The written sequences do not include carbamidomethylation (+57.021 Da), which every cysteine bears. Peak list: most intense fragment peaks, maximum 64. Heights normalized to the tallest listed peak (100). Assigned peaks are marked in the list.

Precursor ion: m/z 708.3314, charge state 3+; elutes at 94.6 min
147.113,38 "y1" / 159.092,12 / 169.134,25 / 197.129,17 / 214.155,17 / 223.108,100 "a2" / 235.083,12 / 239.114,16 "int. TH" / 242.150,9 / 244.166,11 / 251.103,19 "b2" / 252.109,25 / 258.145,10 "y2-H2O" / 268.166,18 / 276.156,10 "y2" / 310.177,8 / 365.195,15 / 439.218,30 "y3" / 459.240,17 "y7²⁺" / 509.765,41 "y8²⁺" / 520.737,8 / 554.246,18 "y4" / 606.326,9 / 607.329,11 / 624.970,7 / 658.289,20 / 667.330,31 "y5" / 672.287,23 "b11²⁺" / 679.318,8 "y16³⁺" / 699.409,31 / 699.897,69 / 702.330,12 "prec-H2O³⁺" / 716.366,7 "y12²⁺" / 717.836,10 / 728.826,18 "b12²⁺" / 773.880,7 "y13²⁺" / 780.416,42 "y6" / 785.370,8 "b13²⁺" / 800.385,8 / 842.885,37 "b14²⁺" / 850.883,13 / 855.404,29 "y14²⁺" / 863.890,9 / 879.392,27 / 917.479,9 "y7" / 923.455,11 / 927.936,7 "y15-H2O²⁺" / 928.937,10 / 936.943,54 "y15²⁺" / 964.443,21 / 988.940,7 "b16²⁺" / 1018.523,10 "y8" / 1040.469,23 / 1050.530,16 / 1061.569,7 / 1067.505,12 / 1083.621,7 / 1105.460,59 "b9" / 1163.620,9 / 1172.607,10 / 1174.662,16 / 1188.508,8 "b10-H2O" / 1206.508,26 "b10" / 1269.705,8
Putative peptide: SYYYDRAADTHLIDYEK - 99%
Intensity explained: 56%; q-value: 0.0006; Species: Mus musculus; Precursor neutral mass: 2121.972 Da; Cleavage: one end was not made by the enzyme; Residues the ladder does not order: R6-D9

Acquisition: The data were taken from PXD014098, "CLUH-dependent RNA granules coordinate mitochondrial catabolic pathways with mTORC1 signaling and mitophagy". The origin of the sample is Mus musculus. Digested with trypsin. Fragmentation: HCD; instrument: Q Exactive.